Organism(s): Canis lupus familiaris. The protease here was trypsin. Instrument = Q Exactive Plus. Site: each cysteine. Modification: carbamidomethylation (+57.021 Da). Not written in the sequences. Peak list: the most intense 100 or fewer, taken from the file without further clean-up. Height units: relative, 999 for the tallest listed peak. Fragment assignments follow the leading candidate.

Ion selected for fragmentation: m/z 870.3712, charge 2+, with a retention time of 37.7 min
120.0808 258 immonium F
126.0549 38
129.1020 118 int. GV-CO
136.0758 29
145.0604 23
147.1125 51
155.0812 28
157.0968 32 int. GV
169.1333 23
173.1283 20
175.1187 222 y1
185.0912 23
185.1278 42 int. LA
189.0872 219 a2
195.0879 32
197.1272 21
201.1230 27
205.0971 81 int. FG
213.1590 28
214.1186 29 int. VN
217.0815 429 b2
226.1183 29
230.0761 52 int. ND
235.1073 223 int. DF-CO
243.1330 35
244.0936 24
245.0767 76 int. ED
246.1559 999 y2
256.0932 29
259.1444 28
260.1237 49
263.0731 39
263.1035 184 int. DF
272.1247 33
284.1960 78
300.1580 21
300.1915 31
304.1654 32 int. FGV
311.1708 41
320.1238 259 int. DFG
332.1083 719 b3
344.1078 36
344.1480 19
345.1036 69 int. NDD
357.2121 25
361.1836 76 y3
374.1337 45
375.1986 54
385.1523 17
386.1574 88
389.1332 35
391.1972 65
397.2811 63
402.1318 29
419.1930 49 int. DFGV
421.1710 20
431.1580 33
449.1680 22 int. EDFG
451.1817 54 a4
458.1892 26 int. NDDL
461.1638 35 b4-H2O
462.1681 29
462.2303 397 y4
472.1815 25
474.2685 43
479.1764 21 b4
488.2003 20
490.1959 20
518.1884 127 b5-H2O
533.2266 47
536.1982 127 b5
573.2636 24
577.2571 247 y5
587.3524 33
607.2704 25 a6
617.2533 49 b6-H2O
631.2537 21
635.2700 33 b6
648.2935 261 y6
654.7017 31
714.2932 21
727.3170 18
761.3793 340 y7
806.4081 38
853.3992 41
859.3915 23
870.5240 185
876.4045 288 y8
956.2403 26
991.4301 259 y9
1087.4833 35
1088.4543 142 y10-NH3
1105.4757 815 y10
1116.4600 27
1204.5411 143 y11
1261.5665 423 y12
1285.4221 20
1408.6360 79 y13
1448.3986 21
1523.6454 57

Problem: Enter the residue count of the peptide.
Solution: The peptide has 16 residues.

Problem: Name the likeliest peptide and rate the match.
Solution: SEDFGVNDDLADTDAR
ID confidence: very high

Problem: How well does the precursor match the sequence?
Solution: m/z calculated: 870.3714. Resulting error: -0.2 ppm.